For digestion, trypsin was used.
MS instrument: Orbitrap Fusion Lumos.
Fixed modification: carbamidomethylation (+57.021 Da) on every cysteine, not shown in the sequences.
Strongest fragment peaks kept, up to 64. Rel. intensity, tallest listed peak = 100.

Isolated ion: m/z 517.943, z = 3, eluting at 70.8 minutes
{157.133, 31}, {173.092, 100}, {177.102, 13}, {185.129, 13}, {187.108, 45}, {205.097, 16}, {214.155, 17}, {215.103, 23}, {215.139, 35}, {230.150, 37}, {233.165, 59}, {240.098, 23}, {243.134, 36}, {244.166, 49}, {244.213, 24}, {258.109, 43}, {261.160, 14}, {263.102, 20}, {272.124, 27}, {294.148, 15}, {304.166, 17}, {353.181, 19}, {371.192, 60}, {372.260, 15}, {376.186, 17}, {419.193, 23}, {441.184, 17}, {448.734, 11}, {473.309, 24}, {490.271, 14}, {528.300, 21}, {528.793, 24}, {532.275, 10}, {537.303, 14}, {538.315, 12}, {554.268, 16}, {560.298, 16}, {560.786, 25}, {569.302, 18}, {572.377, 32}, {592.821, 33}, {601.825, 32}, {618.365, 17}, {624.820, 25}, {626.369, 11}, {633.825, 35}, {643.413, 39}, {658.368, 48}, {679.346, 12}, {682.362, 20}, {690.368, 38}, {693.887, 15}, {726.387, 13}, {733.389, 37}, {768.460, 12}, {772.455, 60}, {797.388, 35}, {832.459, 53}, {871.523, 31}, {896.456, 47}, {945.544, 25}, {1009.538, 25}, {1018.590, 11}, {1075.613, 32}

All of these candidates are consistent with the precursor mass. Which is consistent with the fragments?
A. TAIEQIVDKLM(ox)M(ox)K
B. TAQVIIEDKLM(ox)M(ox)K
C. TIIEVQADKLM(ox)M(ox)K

Answer: A
Matched b and y ions per candidate: 12 for A, 7 for B and 6 for C.

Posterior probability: 99%
Peak identities:
| m/z | ion |
|---|---|
| 294.15 | y2 |
| 441.18 | y3 |
| 554.27 | y4 |
| 682.36 | y5 |
| 797.39 | y6 |
| 896.46 | y7 |
| 448.73 | y7^2 |
| 1009.54 | y8 |
| 569.30 | y9^2 |
| 633.83 | y10^2 |
| 690.37 | y11^2 |
| 173.09 | b2 |
| 230.15 | y2-CH4SO |
| 490.27 | y4-CH4SO |
| 618.37 | y5-CH4SO |
| 733.39 | y6-CH4SO |
| 832.46 | y7-CH4SO |
| 945.54 | y8-CH4SO |
| 537.30 | y9-CH4SO^2 |
| 560.30 | y9-H2O^2 |
| 560.79 | y9-NH3^2 |
| 601.83 | y10-CH4SO^2 |
| 624.82 | y10-H2O^2 |
| 658.37 | y11-CH4SO^2 |
| 353.18 | internal IEQ-H2O |
| 371.19 | internal IEQ |
Likely co-fragmented peptide: IFDVGFVEAVTKPK (3+), giving y2 244.17, b2 261.16, y3 372.26, b3 376.19, y4 473.31, b5 532.28, y5 572.38, y6 643.41, b6 679.35, y7 772.46, y8 871.52, y9 1018.59, y10 1075.61